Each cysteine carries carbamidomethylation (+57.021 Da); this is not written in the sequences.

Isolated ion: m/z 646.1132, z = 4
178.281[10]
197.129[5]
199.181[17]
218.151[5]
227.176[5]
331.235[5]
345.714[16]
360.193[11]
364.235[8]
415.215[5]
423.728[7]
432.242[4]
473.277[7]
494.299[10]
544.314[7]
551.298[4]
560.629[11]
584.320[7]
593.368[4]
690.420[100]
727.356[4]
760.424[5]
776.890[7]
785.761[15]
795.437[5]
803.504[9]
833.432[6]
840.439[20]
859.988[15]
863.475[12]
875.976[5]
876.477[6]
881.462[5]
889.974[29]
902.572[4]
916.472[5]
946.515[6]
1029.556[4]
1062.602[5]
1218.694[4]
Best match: LIHKENQPFQKGVCVIPVYLAK
P(correct): 0.99
Close rivals: n/a
Mods: only the fixed ones
Molecular formula: C120H193N31O30S
Precursor mass error: -0.5 ppm
Backbone bonds with an ion: 12 of 21
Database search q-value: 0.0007
Marked peaks:
  197.129 int. PV
  199.181 a2
  218.151 y2
  227.176 b2
  331.235 y3
  345.714 y6++
  360.193 int. PVY
  364.235 b3
  423.728 b7-NH3++
  432.242 b7++
  473.277 int. IPVY
  494.299 y4
  544.314 int. PVYLA
  560.629 b14+++
  593.368 y5
  690.420 y6
  760.424 b13++
  785.761 y20+++
  803.504 y7
  840.439 b14++
  859.988 y15++
  863.475 b7
  881.462 b15-NH3++
  889.974 b15++
  902.572 y8
  946.515 b16++
  1062.602 y9
  1218.694 y11

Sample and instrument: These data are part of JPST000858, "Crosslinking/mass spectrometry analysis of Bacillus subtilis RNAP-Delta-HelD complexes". Conditions of this sample: organism: Bacillus subtilis; material: purified RNA polymerase complex; genotype: RNAP from helD and rpoE (delta) deletion strain; treatment: HelD added; extract: SEC-enriched crosslinked peptides; fraction: SEC fraction 6. The protease here was trypsin. For these measurements the instrument was Orbitrap Fusion Lumos.